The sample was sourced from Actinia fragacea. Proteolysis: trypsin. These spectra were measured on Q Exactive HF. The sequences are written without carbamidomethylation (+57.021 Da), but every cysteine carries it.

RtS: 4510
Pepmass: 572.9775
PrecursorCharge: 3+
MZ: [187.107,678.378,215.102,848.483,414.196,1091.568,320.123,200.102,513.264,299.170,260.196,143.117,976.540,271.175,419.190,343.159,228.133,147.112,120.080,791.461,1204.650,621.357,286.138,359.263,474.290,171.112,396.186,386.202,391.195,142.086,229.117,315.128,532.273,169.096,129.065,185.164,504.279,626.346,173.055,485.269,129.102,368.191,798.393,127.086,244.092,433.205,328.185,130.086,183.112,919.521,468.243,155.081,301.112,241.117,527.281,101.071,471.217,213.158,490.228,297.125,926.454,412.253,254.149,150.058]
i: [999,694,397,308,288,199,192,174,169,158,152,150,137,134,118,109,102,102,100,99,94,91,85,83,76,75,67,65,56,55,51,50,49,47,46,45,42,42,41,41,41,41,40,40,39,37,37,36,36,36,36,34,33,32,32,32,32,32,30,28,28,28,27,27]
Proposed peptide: DVAGAVIDGAGLGFDVLK - 0.99
Molecular formula: C77H125N19O25 | Theoretical neutral mass: 1715.9094 Da | Intensity explained: 87% | Peptide ends: one end was not made by the enzyme
Ions assigned: [(101.071, "AG-CO internal"), (120.080, "immonium F"), (129.065, "AG internal"), (129.102, "y1-H2O"), (130.086, "y1-NH3"), (143.117, "VA-CO internal"), (147.112, "y1"), (171.112, "VA internal"), (173.055, "DG internal"), (185.164, "VI-CO internal"), (187.107, "a2"), (200.102, "AGA internal"), (213.158, "VI internal"), (215.102, "b2"), (228.133, "VAG internal"), (229.117, "ID internal"), (244.092, "DGA internal"), (260.196, "y2"), (286.138, "b3"), (299.170, "VAGA internal"), (301.112, "DGAG internal"), (320.123, "GFD internal"), (328.185, "VID internal"), (343.159, "b4"), (359.263, "y3"), (386.202, "a5"), (396.186, "b5-H2O"), (414.196, "b5"), (419.190, "GFDV internal"), (433.205, "LGFD internal"), (474.290, "y4"), (485.269, "a6"), (513.264, "b6"), (621.357, "y5"), (626.346, "b7"), (678.378, "y6"), (791.461, "y7"), (798.393, "b9"), (848.483, "y8"), (919.521, "y9"), (926.454, "b11"), (976.540, "y10"), (1091.568, "y11"), (1204.650, "y12")]